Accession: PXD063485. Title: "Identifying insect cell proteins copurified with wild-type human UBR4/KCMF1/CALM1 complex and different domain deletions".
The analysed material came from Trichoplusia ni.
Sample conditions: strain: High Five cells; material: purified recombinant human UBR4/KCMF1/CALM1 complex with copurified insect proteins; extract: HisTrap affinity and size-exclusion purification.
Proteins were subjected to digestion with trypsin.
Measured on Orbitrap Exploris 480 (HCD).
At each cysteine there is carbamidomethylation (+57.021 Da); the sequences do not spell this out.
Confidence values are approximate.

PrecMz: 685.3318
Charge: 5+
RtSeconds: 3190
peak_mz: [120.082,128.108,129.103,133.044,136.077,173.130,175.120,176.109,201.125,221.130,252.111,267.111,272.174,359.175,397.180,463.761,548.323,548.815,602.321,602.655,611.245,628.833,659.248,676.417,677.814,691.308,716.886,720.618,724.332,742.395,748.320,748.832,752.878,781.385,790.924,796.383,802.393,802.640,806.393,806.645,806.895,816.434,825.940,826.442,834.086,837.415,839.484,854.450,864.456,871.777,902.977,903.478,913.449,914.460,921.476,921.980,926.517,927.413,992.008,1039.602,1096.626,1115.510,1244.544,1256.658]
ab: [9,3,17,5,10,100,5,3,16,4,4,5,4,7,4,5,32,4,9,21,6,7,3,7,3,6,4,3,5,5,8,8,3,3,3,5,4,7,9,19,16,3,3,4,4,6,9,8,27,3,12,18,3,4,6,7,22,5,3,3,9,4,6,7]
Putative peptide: SLTDEHQLLYDEHNPFNICGISYKPIYR
Certainty: 0.90
Formula: C154H228N40O47S
Monoisotopic mass: 3421.6401 Da
Intensity explained: 55%
Cleavages seen: 12 of 27
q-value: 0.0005
Measured neutral mass: 3421.623 Da
Annotation:
- 120.082: F immonium
- 133.044: C(cam) immonium
- 136.077: Y immonium
- 173.130: a2
- 175.120: y1
- 201.125: b2
- 252.111: int. HN
- 267.111: int. EH
- 359.175: int. NPF
- 397.180: b7-H2O²⁺
- 463.761: y7²⁺
- 548.323: y4
- 548.815: y9²⁺
- 628.833: y10²⁺
- 676.417: y5
- 742.395: y12²⁺
- 839.484: y6
- 864.456: y14²⁺
- 921.476: y15²⁺
- 921.980: y15²⁺ isotope
- 926.517: y7
- 1039.602: y8
- 1096.626: y9
- 1256.658: y10